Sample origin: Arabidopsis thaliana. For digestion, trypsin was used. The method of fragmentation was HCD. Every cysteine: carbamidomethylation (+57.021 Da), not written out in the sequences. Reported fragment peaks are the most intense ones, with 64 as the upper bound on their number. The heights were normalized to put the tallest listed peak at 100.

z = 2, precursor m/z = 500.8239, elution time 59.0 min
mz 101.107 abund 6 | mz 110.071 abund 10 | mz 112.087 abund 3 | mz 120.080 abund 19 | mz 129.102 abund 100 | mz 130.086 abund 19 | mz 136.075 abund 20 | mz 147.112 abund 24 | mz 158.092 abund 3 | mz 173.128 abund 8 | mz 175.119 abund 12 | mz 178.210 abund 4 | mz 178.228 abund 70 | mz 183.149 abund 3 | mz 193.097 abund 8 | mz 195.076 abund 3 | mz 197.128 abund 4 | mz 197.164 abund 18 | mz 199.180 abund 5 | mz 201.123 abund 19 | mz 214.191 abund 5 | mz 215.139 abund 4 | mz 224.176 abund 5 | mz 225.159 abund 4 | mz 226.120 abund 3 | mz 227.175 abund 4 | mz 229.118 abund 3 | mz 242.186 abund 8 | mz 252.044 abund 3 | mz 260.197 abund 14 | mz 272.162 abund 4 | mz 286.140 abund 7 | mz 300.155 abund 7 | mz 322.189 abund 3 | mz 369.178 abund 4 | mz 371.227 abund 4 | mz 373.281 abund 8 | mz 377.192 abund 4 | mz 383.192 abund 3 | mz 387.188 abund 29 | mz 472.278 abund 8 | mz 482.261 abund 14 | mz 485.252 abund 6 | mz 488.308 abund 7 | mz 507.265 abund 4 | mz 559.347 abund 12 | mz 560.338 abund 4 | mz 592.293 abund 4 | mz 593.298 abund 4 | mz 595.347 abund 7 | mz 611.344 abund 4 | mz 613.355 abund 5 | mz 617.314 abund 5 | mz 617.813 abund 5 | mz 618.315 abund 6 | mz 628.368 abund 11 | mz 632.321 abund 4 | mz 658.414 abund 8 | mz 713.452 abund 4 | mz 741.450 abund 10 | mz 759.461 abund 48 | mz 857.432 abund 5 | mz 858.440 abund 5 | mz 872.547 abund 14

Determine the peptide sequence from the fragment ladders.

The uncharged mass of the precursor at m/z 500.8239 (2+) is 999.633 Da.

The y series is read from the C-terminus and starts from water plus a proton (19.018):
y1 147.112: +128.094 = K
y2 260.197: +113.085 = L/I
y3 373.281: +113.084 = L/I
y4 488.308: +115.027 = D
y5 559.347: +71.039 = A
y6 658.414: +99.067 = V
y7 759.461: +101.047 = T
y8 872.547: +113.086 = L/I
Whole peptide (MH+) minus the last y ion: 128.09 = K

From the N-terminus, the b series, with one proton (1.007) as its origin:
b2 242.186: +241.179 = a gap, perhaps K + L/I
b? 628.368: +386.182 = residues left unassigned
b? 741.450: +113.082 = L/I
The last b ion falls 241.18 short of MH+ minus water, which corresponds to a gap, perhaps K + L/I

The assignment is KITVADIIK, and calculation gives its mass as 999.633 Da. The ladders do not distinguish L from I.

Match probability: 0.99
Fragment annotation:
147.112 → y1
260.197 → y2
373.281 → y3
488.308 → y4
559.347 → y5
658.414 → y6
759.461 → y7
872.547 → y8
242.186 → b2
628.368 → b6
741.450 → b7
371.227 → b7++
129.102 → y1-H2O
130.086 → y1-NH3
224.176 → b2-H2O
225.159 → b2-NH3
611.344 → b6-NH3
101.107 → a1
214.191 → a2
713.452 → a7
272.162 → int(TVA)
286.140 → int(VAD)
300.155 → int(ADI)
387.188 → int(TVAD)